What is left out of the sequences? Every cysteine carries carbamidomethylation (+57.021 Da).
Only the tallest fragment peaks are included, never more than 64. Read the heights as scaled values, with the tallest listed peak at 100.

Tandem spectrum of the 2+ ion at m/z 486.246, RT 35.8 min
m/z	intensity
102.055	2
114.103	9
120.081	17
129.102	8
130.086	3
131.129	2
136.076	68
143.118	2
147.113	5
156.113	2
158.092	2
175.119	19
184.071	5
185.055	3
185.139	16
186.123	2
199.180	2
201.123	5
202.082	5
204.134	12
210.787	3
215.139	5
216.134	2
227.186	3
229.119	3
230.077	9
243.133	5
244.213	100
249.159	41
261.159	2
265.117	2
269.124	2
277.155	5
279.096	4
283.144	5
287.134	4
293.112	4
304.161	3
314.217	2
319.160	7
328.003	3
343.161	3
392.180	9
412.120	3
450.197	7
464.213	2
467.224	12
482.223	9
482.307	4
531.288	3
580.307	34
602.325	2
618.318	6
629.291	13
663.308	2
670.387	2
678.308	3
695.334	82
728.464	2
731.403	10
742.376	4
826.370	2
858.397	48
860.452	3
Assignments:
  102.055 imm(E)
  136.076 imm(Y)
  158.092 y1-NH3
  175.119 y1
  201.123 internal DI-CO
  229.119 internal DI
  249.159 a2
  265.117 internal YE-CO
  277.155 b2
  279.096 internal YD
  287.134 y2-NH3
  293.112 internal YE
  304.161 y2
  392.180 b3
  450.197 y3-NH3
  467.224 y3
  580.307 y4
  678.308 y5-NH3
  695.334 y5
  858.397 y6
Sequences that fit:
1) IYDIYER | near certain, 99%
Monoisotopic mass: 970.4760 Da | Matched intensity: 54% | Bonds covered: 6 of 6 | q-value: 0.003 | Protein: Glutathione synthetase (LOC116300109, A0A6P8IDZ1) | Termini: one end was not made by the enzyme

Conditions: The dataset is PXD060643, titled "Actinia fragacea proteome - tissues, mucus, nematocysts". The biological source of the sample is Actinia fragacea. Enzyme used for proteolysis: trypsin. Spectra were acquired on Q Exactive HF.